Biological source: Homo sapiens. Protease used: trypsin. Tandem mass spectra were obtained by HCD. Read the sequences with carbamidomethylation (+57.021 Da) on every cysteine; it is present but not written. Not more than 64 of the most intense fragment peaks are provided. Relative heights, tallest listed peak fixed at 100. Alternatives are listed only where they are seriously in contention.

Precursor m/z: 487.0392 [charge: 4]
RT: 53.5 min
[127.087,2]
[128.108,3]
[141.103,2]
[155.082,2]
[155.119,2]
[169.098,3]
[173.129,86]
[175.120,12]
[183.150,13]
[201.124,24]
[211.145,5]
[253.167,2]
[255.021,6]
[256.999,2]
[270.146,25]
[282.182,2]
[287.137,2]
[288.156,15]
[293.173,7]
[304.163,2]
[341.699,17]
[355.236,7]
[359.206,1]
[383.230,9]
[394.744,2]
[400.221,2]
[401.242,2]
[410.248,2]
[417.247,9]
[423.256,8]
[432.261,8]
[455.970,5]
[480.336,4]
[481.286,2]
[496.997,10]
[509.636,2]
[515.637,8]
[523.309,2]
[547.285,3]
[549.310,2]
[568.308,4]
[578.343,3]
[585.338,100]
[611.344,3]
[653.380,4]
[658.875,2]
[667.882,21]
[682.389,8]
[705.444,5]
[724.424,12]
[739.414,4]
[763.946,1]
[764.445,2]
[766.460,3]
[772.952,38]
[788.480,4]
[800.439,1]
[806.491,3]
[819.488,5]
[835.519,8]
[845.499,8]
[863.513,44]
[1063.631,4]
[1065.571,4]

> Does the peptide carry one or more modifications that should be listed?
No, none to report.

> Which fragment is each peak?
  175.120 y1 +R
  304.163 y2 +E
  417.247 y3 +L
  585.338 y5 +PA
  293.173 y5++
  682.389 y6 +P
  341.699 y6++
  739.414 y7 +G
  1065.571 y11
  611.344 y12++ +R
  667.882 y13++ +L
  724.424 y14++ +I
  772.952 y15++ +P
  515.637 y15+++
  201.124 b2 +SL
  288.156 b3 +S
  401.242 b4 +L
  287.137 y2-NH3
  400.221 y3-NH3
  568.308 y5-NH3
  658.875 y13-H2O++
  763.946 y15-H2O++
  764.445 y15-NH3++
  270.146 b3-H2O
  383.230 b4-H2O
  173.129 a2
  127.087 int. GP-CO
  141.103 int. PA-CO
  155.082 int. GP
  169.098 int. PA
  183.150 int. LP-CO
  211.145 int. LP
  282.182 int. PAL

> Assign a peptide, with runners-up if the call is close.
SLSLPILRPAGTGPPALER
Est. probability: 99%
Not ruled out: none in contention

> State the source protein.
Pleckstrin homology domain-containing family G member 5 (PLEKHG5, O94827), residues 166 to 184.

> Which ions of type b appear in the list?
b2, b3 and b4.

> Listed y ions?
y1, y2, y3, y5, y6, y7, y11, y12, y13, y14 and y15.